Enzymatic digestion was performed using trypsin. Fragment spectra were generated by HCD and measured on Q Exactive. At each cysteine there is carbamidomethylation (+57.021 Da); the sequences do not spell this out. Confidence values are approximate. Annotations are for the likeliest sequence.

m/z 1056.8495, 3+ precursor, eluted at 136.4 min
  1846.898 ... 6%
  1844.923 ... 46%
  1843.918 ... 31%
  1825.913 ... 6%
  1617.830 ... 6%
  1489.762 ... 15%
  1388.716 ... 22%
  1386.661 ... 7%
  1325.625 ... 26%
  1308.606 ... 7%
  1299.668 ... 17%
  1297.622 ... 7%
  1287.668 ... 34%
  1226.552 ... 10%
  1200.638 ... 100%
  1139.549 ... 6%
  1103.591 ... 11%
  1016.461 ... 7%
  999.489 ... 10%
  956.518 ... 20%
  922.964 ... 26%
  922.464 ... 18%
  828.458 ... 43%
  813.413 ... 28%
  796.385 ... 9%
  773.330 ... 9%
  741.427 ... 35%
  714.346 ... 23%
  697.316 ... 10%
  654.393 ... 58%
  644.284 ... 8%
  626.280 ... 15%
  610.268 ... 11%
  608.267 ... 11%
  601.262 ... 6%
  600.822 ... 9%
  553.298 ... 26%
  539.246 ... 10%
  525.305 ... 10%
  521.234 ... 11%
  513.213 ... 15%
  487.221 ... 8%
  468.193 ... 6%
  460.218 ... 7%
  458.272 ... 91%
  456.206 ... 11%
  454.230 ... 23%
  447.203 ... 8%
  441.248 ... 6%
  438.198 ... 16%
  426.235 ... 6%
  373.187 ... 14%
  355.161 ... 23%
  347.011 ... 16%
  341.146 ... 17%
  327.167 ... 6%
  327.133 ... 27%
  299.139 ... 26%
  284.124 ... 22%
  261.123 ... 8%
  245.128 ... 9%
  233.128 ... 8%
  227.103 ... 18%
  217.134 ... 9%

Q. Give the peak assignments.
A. 458.27 (y4), 654.39 (y6), 741.43 (y7), 828.46 (y8), 956.52 (y9), 1103.59 (y10), 1200.64 (y11), 600.82 (y11^2+), 1287.67 (y12), 1388.72 (y13), 1489.76 (y14), 1617.83 (y16), 1843.92 (y18), 922.46 (y18^2+), 327.13 (b2), 513.21 (b3), 610.27 (b4), 773.33 (b5), 1226.55 (b9), 1325.63 (b10), 441.25 (y4-17), 1825.91 (y18-18), 1308.61 (b10-17), 299.14 (a2), 1297.62 (a10), 217.13 (int(PF-28)), 227.10 (int(PE)), 233.13 (int(PY-28)), 245.13 (int(PF)), 261.12 (int(PY)), 284.12 (int(PEG)), 341.15 (int(PEN)), 355.16 (int(PEGA)), 373.19 (int(PFQ)), 447.20 (int(YWP)), 454.23 (int(PENL)), 456.21 (int(PEGAT)), 460.22 (int(SPFQ)), 487.22 (int(PYPE)), 553.30 (int(PENLV)), 601.26 (int(PYPEN)), 714.35 (int(PYPENL)), 922.96 (y18^2+ M+1), 1844.92 (y18 M+1)

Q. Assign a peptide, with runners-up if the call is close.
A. YYWPYPENLVPEGATTSPFQSSPVPSVR (99%)

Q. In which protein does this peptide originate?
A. Uncharacterized protein (LtaPh_2409400, A0A640KIQ3, Leishmania tarentolae), residues 71 to 98.

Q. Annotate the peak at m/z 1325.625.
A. It is b10 at m/z 1325.625: the first 10 residues (YYWPYPENLV), charge 1+.

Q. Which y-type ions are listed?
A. y4, y6, y7, y8, y9, y10, y11, y12, y13, y14, y16 and y18.

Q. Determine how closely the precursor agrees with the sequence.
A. +0.8 ppm, based on a calculated m/z of 1056.8486.